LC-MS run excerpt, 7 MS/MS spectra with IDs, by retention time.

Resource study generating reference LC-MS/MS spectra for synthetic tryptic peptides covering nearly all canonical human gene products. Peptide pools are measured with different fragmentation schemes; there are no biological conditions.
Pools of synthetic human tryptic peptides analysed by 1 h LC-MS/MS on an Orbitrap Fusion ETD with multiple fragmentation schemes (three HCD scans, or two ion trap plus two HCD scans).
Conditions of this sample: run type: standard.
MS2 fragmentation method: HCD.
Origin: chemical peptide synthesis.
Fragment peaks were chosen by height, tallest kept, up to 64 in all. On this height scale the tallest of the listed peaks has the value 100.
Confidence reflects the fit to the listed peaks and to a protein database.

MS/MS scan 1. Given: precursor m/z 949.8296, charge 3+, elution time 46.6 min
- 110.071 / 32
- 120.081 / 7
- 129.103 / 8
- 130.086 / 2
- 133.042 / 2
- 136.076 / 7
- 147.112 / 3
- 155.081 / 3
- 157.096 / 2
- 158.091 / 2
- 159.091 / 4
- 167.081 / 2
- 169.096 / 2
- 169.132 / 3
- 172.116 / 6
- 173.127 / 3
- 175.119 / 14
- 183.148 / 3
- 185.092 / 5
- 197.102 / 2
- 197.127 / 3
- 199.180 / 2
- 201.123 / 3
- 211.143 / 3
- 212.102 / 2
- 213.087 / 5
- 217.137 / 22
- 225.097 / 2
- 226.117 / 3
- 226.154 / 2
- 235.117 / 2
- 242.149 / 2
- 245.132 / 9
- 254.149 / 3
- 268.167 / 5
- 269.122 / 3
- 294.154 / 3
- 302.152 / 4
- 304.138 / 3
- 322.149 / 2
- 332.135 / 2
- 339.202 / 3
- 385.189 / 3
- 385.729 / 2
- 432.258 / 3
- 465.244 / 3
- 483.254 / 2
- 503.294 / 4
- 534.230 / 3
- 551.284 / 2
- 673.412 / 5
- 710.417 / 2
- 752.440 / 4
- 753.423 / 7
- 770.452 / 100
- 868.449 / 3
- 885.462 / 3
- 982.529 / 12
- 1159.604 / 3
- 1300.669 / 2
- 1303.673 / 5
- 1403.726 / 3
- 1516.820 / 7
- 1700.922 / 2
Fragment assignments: {"110.071": "imm H", "133.042": "imm C(cam)", "155.081": "internal-PG", "157.096": "internal-PS-CO", "158.091": "y1-NH3", "159.091": "imm W", "167.081": "internal-PS-H2O", "173.127": "internal-SL-CO", "175.119": "y1", "183.148": "internal-LP-CO", "185.092": "internal-PS", "197.102": "internal-SH-CO", "201.123": "internal-SL", "211.143": "internal-LP", "213.087": "internal-PD", "217.137": "a2", "225.097": "internal-SH", "235.117": "internal-HP", "242.149": "internal-GLA", "245.132": "b2", "268.167": "internal-PGL", "302.152": "b3", "304.138": "internal-PSH-H2O", "322.149": "internal-PSH", "339.202": "internal-PGLA", "385.189": "b4-H2O", "385.729": "y8++", "432.258": "y4", "483.254": "y10-NH3++", "503.294": "y5", "534.230": "internal-PSHPD", "551.284": "internal-PDPGLA", "752.440": "y8-H2O", "753.423": "y8-NH3", "770.452": "y8", "868.449": "y9-NH3", "982.529": "y10", "1303.673": "y13"}
Peptide: MLGTQWTLARC(+57.02)LLPSHPDPGLAGSLR, fairly confident
PTMs: carbamidomethylation on C11; Backbone bonds with an ion: 8 of 25

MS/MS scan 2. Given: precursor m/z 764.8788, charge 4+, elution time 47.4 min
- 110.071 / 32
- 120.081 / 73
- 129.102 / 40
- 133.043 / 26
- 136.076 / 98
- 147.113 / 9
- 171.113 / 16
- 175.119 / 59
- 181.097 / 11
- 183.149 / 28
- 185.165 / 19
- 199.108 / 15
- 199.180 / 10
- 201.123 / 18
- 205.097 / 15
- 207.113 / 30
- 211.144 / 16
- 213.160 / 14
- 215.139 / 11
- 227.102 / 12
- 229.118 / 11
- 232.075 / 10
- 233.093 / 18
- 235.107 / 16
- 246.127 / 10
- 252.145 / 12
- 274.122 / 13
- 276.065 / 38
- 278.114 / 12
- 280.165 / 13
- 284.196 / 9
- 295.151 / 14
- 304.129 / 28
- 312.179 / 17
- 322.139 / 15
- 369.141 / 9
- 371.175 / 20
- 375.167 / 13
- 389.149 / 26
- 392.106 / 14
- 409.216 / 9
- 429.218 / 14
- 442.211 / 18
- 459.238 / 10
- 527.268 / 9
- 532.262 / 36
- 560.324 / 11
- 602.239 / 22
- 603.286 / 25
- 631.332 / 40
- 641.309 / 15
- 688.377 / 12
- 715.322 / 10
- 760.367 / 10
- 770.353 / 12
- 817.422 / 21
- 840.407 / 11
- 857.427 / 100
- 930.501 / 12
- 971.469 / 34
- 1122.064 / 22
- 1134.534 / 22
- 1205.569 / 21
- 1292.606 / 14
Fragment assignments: {"110.071": "imm H", "120.081": "imm F", "133.043": "imm C(cam)", "136.076": "imm Y", "171.113": "internal-VA", "175.119": "y1", "185.165": "internal-LV-CO", "199.108": "internal-PE-CO", "201.123": "internal-DI-CO", "205.097": "b2", "207.113": "internal-AY-CO", "213.160": "internal-LV", "227.102": "internal-PE", "229.118": "internal-DI", "235.107": "internal-AY", "246.127": "internal-LC(+57.02)-CO", "274.122": "internal-LC(+57.02)", "276.065": "internal-C(+57.02)D", "278.114": "internal-YN", "284.196": "internal-LVA", "295.151": "y2-NH3", "304.129": "internal-AYS-H2O", "312.179": "y2", "322.139": "internal-AYS", "375.167": "internal-YNP", "389.149": "internal-LC(+57.02)D", "409.216": "b7++", "429.218": "y7++", "532.262": "y4", "560.324": "b5", "603.286": "b10++", "631.332": "y5", "688.377": "b6", "760.367": "y6", "817.422": "b7", "840.407": "y7-NH3", "857.427": "y7", "930.501": "b8", "971.469": "y8", "1134.534": "y9", "1205.569": "b10", "1292.606": "y11"}
Peptide: FGVKQQELC(+57.02)DILVAYSAYNPEVGYHR, confident
PTMs: carbamidomethylation on C9; Backbone bonds with an ion: 15 of 25

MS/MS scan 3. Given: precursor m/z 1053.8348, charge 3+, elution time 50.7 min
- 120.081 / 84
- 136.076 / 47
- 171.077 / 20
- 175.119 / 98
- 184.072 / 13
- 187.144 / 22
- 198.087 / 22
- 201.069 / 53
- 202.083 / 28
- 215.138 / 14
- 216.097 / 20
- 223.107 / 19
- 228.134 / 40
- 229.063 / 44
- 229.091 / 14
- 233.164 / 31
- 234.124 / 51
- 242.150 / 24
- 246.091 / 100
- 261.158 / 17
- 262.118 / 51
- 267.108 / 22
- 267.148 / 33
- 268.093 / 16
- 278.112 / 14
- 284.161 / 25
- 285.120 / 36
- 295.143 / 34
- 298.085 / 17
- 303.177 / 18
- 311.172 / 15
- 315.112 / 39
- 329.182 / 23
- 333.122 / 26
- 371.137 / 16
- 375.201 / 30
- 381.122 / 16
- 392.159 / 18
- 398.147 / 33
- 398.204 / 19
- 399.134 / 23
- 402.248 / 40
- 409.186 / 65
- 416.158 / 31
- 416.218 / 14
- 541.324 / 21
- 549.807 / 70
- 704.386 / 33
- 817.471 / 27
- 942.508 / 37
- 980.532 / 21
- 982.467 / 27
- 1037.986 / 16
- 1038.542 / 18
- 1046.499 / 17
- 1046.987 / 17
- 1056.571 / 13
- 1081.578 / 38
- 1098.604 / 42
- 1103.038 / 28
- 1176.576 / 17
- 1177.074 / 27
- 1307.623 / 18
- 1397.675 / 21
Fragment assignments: {"120.081": "imm F", "136.076": "imm Y", "175.119": "y1", "184.072": "internal-NS-H2O", "187.144": "internal-TL-CO", "198.087": "internal-QS-H2O", "202.083": "internal-NS", "215.138": "internal-TL", "216.097": "internal-QS", "228.134": "internal-LN", "229.063": "b2-NH3", "229.091": "internal-NN", "233.164": "internal-FI-CO", "234.124": "internal-NF-CO", "242.150": "internal-IQ", "246.091": "b2", "261.158": "internal-FI", "262.118": "internal-NF", "267.148": "internal-FF-CO", "278.112": "internal-YN", "295.143": "internal-FF", "303.177": "y2", "311.172": "internal-TLN-H2O", "315.112": "b3-H2O", "329.182": "internal-TLN", "333.122": "b3", "375.201": "internal-LNF", "392.159": "internal-YNN", "402.248": "y3", "409.186": "internal-NFF", "416.158": "b4-H2O", "541.324": "y4-NH3", "549.807": "y8++", "704.386": "y5-NH3", "817.471": "y6-NH3", "980.532": "y7-NH3", "982.467": "y16++", "1037.986": "y17-NH3++", "1046.499": "y17++", "1081.578": "y8-NH3", "1098.604": "y8", "1103.038": "y18++", "1176.576": "y19++", "1177.074": "y19++ iso1", "1397.675": "y11-NH3"}
Peptide: MNSTLNFFIQSYNNASNDTYLYRVQR, fairly confident
PTMs: none; Backbone bonds with an ion: 10 of 25

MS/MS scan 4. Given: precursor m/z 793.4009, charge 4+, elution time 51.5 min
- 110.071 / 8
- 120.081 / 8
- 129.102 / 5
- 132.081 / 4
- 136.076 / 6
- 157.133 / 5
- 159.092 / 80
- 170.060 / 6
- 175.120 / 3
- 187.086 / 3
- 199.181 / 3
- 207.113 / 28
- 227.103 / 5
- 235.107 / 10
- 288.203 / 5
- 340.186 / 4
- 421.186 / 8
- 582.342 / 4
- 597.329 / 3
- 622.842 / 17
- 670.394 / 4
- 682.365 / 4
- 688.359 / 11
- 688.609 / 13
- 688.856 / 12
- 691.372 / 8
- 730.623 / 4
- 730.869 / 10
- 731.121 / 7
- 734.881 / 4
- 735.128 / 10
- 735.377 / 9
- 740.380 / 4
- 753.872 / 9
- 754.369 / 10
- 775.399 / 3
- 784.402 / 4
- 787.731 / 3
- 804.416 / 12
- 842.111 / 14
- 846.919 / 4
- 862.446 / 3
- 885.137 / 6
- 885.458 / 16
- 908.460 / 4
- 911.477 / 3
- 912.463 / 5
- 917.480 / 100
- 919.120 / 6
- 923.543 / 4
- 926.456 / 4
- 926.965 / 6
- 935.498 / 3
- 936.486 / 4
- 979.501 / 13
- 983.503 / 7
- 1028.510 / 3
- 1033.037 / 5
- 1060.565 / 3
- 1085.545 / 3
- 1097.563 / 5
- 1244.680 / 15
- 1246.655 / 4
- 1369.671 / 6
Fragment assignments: {"110.071": "imm H", "120.081": "imm F", "136.076": "imm Y", "159.092": "imm W", "175.120": "y1", "207.113": "a2", "227.103": "internal-PE", "235.107": "b2", "340.186": "internal-PEL", "421.186": "b3", "582.342": "y4", "622.842": "y10++", "682.365": "y11-H2O++", "688.359": "y23++++", "688.609": "y23++++ iso1", "688.856": "y23++++ iso2", "691.372": "y11++", "734.881": "y24++++", "735.128": "y24++++ iso1", "735.377": "y24++++ iso2", "740.380": "b13-H2O++", "804.416": "y20+++", "842.111": "y21+++", "885.137": "y22+++", "908.460": "y15++", "917.480": "y23+++", "923.543": "y7", "979.501": "y24+++", "1028.510": "y25+++", "1244.680": "y10"}
Peptide: SFWPELPNRIDAAYEHPSHDLIFIFR, fairly confident
PTMs: none; Backbone bonds with an ion: 12 of 25

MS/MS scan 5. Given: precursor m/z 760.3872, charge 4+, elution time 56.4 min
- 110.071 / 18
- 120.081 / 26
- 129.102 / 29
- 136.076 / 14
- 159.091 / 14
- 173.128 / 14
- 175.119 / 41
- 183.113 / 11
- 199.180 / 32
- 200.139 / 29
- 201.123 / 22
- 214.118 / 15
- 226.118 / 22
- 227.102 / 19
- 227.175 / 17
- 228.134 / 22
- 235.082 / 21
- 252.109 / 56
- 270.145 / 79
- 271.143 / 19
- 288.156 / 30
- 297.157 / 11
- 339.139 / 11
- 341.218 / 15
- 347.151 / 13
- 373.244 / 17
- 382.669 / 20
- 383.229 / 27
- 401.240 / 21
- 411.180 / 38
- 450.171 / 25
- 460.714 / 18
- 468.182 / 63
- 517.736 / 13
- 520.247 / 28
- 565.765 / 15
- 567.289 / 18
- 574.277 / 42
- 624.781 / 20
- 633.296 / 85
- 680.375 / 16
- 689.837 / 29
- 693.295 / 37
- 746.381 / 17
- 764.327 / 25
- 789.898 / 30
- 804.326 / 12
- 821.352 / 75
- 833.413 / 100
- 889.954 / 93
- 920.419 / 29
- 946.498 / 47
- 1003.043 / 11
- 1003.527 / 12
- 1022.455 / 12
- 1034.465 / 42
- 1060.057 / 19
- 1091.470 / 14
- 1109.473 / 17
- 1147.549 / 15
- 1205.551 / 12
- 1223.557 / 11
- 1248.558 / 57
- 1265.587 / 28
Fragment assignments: {"110.071": "imm H", "120.081": "imm F", "159.091": "imm W", "173.128": "internal-LS-CO", "175.119": "y1", "183.113": "internal-LS-H2O", "199.180": "internal-LL-CO", "200.139": "internal-NL-CO", "201.123": "internal-LS", "214.118": "internal-VN", "226.118": "internal-PQ", "227.102": "internal-EP", "227.175": "internal-LL", "228.134": "internal-NL", "235.082": "b2-NH3", "252.109": "b2", "270.145": "internal-LSS-H2O", "288.156": "internal-LSS", "297.157": "internal-PQA", "339.139": "b3", "341.218": "internal-NLL", "347.151": "b6++", "382.669": "b7++", "401.240": "internal-LLSS", "411.180": "b8++", "450.171": "b4-H2O", "460.714": "b9++", "468.182": "b4", "517.736": "b10++", "520.247": "y7++", "565.765": "b11-NH3++", "567.289": "internal-PQAGVN", "574.277": "b11++", "624.781": "y9-NH3++", "633.296": "y9++", "689.837": "y10++", "693.295": "b6", "746.381": "y11++", "764.327": "b7", "789.898": "y12++", "804.326": "b8-NH3", "821.352": "b8", "833.413": "y13++", "889.954": "y14++", "920.419": "b9", "946.498": "y15++", "1003.043": "y16++", "1022.455": "y7-NH3", "1034.465": "b10", "1060.057": "y17++", "1147.549": "b11", "1248.558": "y9-NH3", "1265.587": "y9"}
Peptide: NHSEPQAGVNLLLSSLIPEWQSC(+57.02)FRR, confident
PTMs: carbamidomethylation on C23; Backbone bonds with an ion: 17 of 25

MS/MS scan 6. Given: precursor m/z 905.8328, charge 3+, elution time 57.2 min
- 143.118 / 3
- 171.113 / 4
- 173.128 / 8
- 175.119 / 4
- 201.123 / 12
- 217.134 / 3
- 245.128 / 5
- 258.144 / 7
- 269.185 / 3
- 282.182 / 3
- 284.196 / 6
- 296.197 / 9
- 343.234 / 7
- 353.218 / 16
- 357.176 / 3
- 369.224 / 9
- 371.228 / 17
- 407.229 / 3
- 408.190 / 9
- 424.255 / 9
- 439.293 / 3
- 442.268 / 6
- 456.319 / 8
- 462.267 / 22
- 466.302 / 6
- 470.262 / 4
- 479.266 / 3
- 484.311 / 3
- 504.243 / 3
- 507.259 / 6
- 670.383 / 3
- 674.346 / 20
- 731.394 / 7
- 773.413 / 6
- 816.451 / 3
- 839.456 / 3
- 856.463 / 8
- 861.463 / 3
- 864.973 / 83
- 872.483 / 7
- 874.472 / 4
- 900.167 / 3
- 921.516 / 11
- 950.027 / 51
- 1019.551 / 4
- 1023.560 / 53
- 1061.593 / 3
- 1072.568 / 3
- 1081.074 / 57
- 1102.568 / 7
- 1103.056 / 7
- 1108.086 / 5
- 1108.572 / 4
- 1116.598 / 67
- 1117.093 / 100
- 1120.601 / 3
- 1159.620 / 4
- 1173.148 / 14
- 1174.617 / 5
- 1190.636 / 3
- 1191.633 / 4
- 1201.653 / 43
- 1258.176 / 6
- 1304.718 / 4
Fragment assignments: {"143.118": "internal-IG-CO", "171.113": "internal-IG", "173.128": "a2", "175.119": "y1", "201.123": "b2", "258.144": "internal-SIG", "284.196": "internal-IGL", "296.197": "b3-H2O", "343.234": "a4", "353.218": "b4-H2O", "357.176": "internal-GLAD", "371.228": "b4", "456.319": "a5", "462.267": "y4", "466.302": "b5-H2O", "484.311": "b5", "670.383": "b7", "674.346": "y6", "731.394": "y13++", "773.413": "y7", "816.451": "y15++", "856.463": "b9-H2O", "864.973": "y16++", "872.483": "y8", "874.472": "b9", "921.516": "y17++", "950.027": "y18++", "1019.551": "y9", "1023.560": "y19++", "1061.593": "b21-NH3++", "1072.568": "y20-NH3++", "1081.074": "y20++", "1108.086": "y21-NH3++", "1116.598": "y21++", "1117.093": "y21++ iso1", "1120.601": "y10", "1201.653": "y23++", "1258.176": "y24++"}
Peptide: LSIGLADFGLPGIARNTFVVPDSISR, confident
PTMs: none; Backbone bonds with an ion: 18 of 25

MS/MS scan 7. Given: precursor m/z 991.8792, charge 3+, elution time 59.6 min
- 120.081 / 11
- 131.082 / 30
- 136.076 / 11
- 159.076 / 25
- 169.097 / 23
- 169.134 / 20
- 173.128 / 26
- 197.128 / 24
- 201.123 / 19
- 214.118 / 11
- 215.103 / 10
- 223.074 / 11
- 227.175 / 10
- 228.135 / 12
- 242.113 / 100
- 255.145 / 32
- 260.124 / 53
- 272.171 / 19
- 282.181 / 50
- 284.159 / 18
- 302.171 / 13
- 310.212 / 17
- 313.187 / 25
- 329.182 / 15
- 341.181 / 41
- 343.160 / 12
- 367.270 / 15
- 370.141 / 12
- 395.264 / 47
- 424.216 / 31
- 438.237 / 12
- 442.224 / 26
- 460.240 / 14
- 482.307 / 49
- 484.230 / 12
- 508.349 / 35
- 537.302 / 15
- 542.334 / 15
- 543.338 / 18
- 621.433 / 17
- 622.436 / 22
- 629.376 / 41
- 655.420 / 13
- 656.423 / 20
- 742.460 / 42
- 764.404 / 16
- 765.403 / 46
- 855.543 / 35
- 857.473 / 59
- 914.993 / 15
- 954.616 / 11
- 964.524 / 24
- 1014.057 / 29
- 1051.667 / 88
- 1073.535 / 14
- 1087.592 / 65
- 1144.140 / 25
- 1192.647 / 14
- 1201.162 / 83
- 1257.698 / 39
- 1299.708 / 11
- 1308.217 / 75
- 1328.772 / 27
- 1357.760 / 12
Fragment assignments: {"120.081": "imm F", "131.082": "a2", "136.076": "imm Y", "159.076": "b2", "169.134": "internal-PV-CO", "173.128": "internal-TV-CO", "197.128": "internal-PV", "201.123": "internal-TV", "215.103": "internal-VD", "227.175": "internal-IL", "228.135": "internal-IN", "242.113": "b3-H2O", "255.145": "y2-NH3", "260.124": "b3", "272.171": "y2", "284.159": "internal-TVT-H2O", "302.171": "internal-TVT", "310.212": "internal-PVI", "329.182": "internal-TIN", "341.181": "b4-H2O", "460.240": "b5", "482.307": "y4", "629.376": "y5", "742.460": "y6", "855.543": "y7", "857.473": "y14++", "914.993": "y15++", "954.616": "y8", "964.524": "y16++", "1014.057": "y17++", "1051.667": "y9", "1087.592": "y18++", "1144.140": "y19++", "1192.647": "y20-NH3++", "1201.162": "y20++", "1257.698": "y21++", "1299.708": "y22-NH3++", "1308.217": "y22++", "1328.772": "y11", "1357.760": "y23++"}
Peptide: SATVTINLFVVDRNDNYPVILFPLPR, confident
PTMs: none; Backbone bonds with an ion: 19 of 25